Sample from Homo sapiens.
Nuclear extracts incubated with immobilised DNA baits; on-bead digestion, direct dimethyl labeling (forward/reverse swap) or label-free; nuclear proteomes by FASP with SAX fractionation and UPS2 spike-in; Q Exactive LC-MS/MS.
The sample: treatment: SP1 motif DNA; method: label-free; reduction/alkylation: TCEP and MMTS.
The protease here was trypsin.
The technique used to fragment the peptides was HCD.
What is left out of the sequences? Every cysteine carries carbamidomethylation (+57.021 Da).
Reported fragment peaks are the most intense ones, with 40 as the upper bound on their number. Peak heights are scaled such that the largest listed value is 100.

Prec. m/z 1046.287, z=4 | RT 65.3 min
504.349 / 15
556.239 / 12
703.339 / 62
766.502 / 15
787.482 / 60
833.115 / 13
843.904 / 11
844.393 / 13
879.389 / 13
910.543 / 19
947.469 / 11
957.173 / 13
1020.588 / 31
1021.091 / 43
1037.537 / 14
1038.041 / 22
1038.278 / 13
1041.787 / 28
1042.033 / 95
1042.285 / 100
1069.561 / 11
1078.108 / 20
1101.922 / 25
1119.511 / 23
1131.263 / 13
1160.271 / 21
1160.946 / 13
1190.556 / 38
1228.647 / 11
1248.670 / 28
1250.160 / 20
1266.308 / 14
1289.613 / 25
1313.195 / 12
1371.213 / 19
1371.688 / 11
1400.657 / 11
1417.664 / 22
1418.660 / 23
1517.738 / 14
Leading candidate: EKENGFSSPPQIKDEPEDDGYFVPPKEDIKPLKRPR
Probability: 90%
Modified residues: none; Molecular formula: C187H289N49O60; Calculated monoisotopic mass: 4181.1069 Da; Explained intensity: 54%; Bonds covered: 10 of 35; From protein: DNA topoisomerase 1 (TOP1, P11387); Residues: 105-140; Protein's organism: Homo sapiens; Precursor neutral mass: 4181.119 Da
Interpreted peaks: {"504.35": "y8^2", "766.50": "y6", "787.48": "y13^2", "843.90": "b15^2", "879.39": "b8", "910.54": "y15^2", "1020.59": "y17^2", "1021.09": "y17^2 isotope", "1041.79": "parent-H2O^4", "1042.03": "parent-NH3^4", "1042.29": "parent-NH3^4 isotope", "1069.56": "y27^3", "1078.11": "y18^2", "1101.92": "y28^3", "1248.67": "y21^2", "1313.20": "y22^2"}